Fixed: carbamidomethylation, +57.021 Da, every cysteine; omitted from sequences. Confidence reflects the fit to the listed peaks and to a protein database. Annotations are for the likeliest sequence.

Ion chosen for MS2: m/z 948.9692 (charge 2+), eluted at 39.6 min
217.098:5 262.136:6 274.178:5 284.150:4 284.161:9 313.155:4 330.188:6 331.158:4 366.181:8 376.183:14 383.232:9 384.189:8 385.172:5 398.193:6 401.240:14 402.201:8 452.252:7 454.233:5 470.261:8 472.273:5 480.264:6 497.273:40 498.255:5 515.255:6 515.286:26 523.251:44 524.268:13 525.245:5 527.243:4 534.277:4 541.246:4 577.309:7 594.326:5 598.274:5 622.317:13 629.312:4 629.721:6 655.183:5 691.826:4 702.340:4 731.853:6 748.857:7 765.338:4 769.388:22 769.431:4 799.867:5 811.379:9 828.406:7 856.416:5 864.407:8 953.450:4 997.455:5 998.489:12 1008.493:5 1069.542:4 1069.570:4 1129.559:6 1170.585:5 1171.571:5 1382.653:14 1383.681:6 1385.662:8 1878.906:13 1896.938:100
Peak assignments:
262.136  y_2 +DK
376.183  y_3 +N
523.251  y_4 +F
622.317  y_5 +V
769.388  y_6 +F
998.489  y_8 +TQ
1069.542  y_9 +A
1170.585  y_10 +T
1382.653  y_12 +PD
691.826  y_12++
748.857  y_13++ +N
401.240  b_4
515.286  b_5 +N
828.406  b_8 +PDT
383.232  b_4-H2O
497.273  b_5-H2O
498.255  b_5-NH3
594.326  b_6-H2O
811.379  b_8-NH3
1896.938  p
385.172  internal-PDTA
402.201  internal-TATQ
Best candidate: VSITNPDTATQFVFNDK [0.99]
Calculated monoisotopic mass: 1895.9265 Da
Matched intensity: 60%
Bond coverage: 10 of 16
Protein match: Lipoprotein, hypothetical (BruAb1_0508, Q57EN5)
Observed mass: 1895.924 Da
Stretches of unproven order: V1-T4, P6-D7, T10-Q11, D16-K17

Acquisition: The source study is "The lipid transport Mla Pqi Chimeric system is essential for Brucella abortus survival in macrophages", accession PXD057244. The sample was taken from Brucella abortus. Experimental condition: material: cell lysate; extract: Strep-tag affinity pull-down of MpcA (MagStrep XT beads). The peptides come from proteins digested with trypsin. For these measurements the instrument was timsTOF Pro.